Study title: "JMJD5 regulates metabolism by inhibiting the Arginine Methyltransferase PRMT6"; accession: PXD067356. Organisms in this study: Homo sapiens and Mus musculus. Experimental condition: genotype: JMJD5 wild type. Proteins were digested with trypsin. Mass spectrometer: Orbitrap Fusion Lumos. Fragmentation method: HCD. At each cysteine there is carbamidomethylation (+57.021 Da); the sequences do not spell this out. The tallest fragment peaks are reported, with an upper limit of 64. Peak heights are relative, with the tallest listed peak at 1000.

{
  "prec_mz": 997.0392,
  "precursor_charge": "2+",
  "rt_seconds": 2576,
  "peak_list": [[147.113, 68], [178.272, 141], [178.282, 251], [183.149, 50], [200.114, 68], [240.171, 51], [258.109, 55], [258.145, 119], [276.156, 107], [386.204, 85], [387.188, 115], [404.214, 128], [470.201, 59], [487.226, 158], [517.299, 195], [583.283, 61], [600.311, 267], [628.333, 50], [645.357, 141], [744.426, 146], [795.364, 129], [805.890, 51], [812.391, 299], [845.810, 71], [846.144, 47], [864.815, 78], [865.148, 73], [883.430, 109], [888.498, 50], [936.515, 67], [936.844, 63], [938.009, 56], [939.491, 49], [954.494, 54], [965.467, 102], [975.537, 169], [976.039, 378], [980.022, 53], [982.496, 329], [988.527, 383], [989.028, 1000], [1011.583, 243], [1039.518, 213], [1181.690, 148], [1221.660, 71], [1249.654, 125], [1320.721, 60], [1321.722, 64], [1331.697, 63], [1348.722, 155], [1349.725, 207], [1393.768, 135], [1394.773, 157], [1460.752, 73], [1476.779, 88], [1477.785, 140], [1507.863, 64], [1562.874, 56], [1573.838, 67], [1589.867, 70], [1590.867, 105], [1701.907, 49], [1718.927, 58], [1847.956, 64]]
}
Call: [Carbamyl]-RSAELPDAVGPIVQLQEK
Confidence: very likely
PTMs: carbamylation on the N-terminus
Molecular formula: C86H145N25O29
Calculated mass: 1992.0640 Da
Mass error: -0.1 ppm
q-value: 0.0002
Precursor neutral mass: 1992.064 Da
Residues whose order the peaks leave open: S2-E4, P6-D7, P11-I12
Fragment ions:
147.113: y(1)
276.156: y(2)
404.214: y(3)
517.299: y(4)
645.357: y(5)
744.426: y(6)
1011.583: y(9)
1181.690: y(11)
1393.768: y(13)
200.114: b(1)
487.226: b(4)
600.311: b(5)
812.391: b(7)
883.430: b(8)
982.496: b(9)
1039.518: b(10)
1249.654: b(12)
1348.722: b(13)
1476.779: b(14)
1589.867: b(15)
258.145: y(2)-H2O
386.204: y(3)-H2O
387.188: y(3)-NH3
628.333: y(5)-NH3
470.201: b(4)-NH3
583.283: b(5)-NH3
795.364: b(7)-NH3
965.467: b(9)-NH3
1331.697: b(13)-NH3
1221.660: a(12)
1320.721: a(13)
988.527: precursor-NH3^2
258.109: int QE
1321.722: a(13)+i
1349.725: b(13)+i
1394.773: y(13)+i
1477.785: b(14)+i
1590.867: b(15)+i